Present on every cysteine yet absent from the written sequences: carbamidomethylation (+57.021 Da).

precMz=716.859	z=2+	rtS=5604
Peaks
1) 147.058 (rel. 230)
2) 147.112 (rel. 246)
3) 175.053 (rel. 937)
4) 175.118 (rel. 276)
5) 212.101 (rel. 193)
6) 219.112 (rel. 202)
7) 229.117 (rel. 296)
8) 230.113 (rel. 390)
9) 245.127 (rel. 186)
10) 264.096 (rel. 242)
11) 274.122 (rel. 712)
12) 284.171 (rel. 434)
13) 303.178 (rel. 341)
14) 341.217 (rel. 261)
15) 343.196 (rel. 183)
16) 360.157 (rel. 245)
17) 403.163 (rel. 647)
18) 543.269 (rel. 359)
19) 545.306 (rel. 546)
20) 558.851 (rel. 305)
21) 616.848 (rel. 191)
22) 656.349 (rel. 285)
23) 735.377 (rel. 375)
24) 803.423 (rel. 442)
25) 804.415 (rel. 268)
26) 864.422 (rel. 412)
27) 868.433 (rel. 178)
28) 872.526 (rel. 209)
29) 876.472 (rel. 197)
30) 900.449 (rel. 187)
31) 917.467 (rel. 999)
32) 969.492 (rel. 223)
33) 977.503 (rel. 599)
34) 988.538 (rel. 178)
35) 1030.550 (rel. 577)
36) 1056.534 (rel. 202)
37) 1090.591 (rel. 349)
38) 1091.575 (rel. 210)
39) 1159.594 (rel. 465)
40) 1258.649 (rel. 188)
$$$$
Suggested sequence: [Carbamyl]-MVEINFLCVHK 99%
Modified residues: carbamylation on the N-terminus; Formula: C63H101N17O17S2; Explained intensity: 50%; Neutral mass: 1431.703 Da
Annotation: 917.467 is y(7), 175.053 is b(1), 274.122 is b(2), 403.163 is b(3), 1030.550 is y(8), 1159.594 is y(9), 803.423 is y(6), 284.171 is y(2), 543.269 is y(4), 229.117 is VE internal, 656.349 is y(5), 147.112 is y(1), 147.058 is a(1), 1258.649 is y(10), 900.449 is y(7)-17

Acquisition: This one is from Homo sapiens. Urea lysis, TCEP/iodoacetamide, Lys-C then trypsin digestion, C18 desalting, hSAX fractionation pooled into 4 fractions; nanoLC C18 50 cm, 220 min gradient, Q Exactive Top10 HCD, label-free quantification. Digest: trypsin. Tandem mass spectra were obtained by HCD.